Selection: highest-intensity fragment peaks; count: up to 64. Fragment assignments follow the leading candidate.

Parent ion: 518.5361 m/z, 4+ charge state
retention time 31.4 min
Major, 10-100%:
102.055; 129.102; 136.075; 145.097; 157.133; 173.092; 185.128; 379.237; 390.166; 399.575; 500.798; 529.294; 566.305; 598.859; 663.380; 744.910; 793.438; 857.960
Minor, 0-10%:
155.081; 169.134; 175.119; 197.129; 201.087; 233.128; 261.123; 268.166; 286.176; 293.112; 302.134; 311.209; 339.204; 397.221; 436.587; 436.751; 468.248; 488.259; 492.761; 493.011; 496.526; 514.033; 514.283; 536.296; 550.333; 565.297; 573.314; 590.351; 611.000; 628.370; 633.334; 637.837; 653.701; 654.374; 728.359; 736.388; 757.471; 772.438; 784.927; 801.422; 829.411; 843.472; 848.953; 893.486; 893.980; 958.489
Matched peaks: 175.119 [y1+] | 757.471 [y6+] | 379.237 [y6++] | 436.751 [y7++] | 500.798 [y8++] | 550.333 [y9++] | 598.859 [y10++] | 399.575 [y10+++] | 663.380 [y11++] | 744.910 [y12++] | 793.438 [y13++] | 529.294 [y13+++] | 857.960 [y14++] | 893.486 [y15++] | 185.128 [b2+] | 286.176 [b3+] | 590.351 [y10-NH3++] | 654.374 [y11-H2O++] | 784.927 [y13-NH3++] | 848.953 [y14-H2O++] | 268.166 [b3-H2O+] | 339.204 [b4-H2O+] | 468.248 [b5-H2O+] | 565.297 [b6-H2O+] | 728.359 [b7-H2O+] | 157.133 [a2+] | 514.033 [parent-H2O++++] | 514.283 [parent-NH3++++] | 145.097 [internal-TA-CO] | 155.081 [internal-TA-H2O] | 169.134 [internal-PV-CO] | 173.092 [internal-TA] | 197.129 [internal-PV] | 201.087 [internal-AE] | 233.128 [internal-PY-CO] | 261.123 [internal-PY] | 293.112 [internal-YE] | 302.134 [internal-TAE] | 390.166 [internal-EPY] | 102.055 [immonium E] | 136.075 [immonium Y] | 893.980 [y15++ 13C]
Likeliest peptide: ALTAEPYEPVKDLAERLR
Estimated confidence: 0.99
PTMs: none | Chemical formula: C92H151N25O29 | Error: +2.1 ppm | Share of listed intensity explained: 84% | Backbone bonds with an ion: 12 of 17 | Protein: Putative lipoprotein (Amuc_2001, B2UP41) | Protein positions: 147-164 | Taxon: Akkermansia muciniphila | Order not shown by the fragments: A1-L2, L13-L17

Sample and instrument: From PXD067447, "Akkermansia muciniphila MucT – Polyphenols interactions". In terms of species, the sample is from Akkermansia muciniphila ATCC BAA-835. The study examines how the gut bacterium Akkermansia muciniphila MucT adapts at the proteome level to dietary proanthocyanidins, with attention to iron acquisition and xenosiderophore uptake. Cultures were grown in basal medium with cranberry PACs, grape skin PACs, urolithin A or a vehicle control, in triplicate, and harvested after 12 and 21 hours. Experimental condition: strain: MucT (ATCC BAA-835); material: cells; medium: basal medium; treatment: vehicle control; time: 21 h. Enzyme used for proteolysis: trypsin. Spectra were recorded on Orbitrap Exploris 480 using HCD fragmentation.